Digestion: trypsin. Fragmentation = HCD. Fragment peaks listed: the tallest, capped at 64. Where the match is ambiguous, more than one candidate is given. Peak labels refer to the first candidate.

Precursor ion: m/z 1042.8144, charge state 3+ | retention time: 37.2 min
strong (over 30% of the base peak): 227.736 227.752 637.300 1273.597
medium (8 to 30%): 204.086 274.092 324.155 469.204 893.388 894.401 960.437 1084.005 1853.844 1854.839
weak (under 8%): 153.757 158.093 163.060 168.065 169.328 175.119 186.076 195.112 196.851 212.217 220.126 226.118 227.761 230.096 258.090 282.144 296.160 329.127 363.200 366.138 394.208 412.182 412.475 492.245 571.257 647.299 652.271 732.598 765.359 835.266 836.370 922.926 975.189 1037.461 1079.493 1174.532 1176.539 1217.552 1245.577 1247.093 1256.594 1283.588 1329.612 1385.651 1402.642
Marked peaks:
y1-NH3 158.093
y1 175.119
internal-PP 195.112
y3++ 226.118
internal-PC(+57.02)-CO 230.096
internal-PC(+57.02) 258.090
internal-PPS 282.144
internal-PPE 324.155
internal-PC(+57.02)A 329.127
internal-PAPP 363.200
internal-PGAPA 394.208
b6 469.204
internal-PAPPE 492.245
internal-PC(+57.02)ALE 571.257
b8 637.300
internal-PPEPPE 647.299
internal-PPEPC(+57.02)A 652.271
y6 836.370
y7 893.388
b11 960.437
y9 1079.493
y19++ 1084.005
y10 1176.539
y22++ 1245.577
y11 1273.597
b14 1283.588
y24++ 1329.612
y12 1402.642
b19 1853.844
b19 13C 1854.839
Leading candidate: AGDPGAPAPPEPPEPC(+57.02)ALEPPSVGPC(+57.02)QFER (probable)
Mods: carbamidomethylation on C16 and carbamidomethylation on C26; Chemical formula: C136H204N36O45S2; Mass error: -0.3 ppm; Intensity explained: 51%; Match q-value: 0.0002